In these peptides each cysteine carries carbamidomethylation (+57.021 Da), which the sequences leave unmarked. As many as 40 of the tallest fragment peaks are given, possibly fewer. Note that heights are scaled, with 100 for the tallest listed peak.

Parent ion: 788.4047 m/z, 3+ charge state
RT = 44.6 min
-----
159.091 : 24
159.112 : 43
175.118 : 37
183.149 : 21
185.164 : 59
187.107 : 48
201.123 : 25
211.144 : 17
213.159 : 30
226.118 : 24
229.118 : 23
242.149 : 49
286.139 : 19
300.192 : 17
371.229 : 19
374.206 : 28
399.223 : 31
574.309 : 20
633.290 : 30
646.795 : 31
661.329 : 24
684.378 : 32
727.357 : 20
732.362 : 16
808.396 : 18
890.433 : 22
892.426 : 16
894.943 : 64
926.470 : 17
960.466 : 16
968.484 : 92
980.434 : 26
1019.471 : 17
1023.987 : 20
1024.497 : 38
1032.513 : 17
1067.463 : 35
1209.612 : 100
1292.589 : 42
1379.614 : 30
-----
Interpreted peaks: 175.118 is y1, 201.123 is a2, 229.118 is b2, 286.139 is b3, 371.229 is a4, 374.206 is PIY internal, 399.223 is b4, 646.795 is y12 2+, 661.329 is y6, 808.396 is y7, 980.434 is y9, 1067.463 is y10, 1292.589 is y12, 1379.614 is y13
Sequence: VEGLVPIYISPQSGDFSGDNIR, 0.90
PTMs: none; Chemical formula: C105H163N27O35; Calculated mass: 2362.1805 Da; Mass error: +5.0 ppm; Matched intensity: 31%; Backbone bonds with an ion: 10 of 21; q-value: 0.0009; Order not shown by the fragments: V1-E2, V5-I9, P11-Q12, G14-D15, S17-I21

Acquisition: Organism(s): Nicotiana benthamiana. The study asks how TOR kinase regulates the chloroplast ppGpp synthase RSH3. Proteomic runs in Nicotiana benthamiana leaves test proximity labelling of proteins by TurboID-LST8 against a TurboID-YFP control (with or without co-expressed RSH3-GFP, 30 min or 2 h biotin). They also map phosphosites on immunoprecipitated RSH3 N-terminal region-GFP after TOR inhibition with AZD-8055 or a mock control. Recorded for this sample: material: leaf; treatment: biotin labelling; time: 30 min; extract: streptavidin enrichment of biotinylated proteins. Protein digestion was performed with trypsin. How were the spectra acquired? On Q Exactive, using HCD.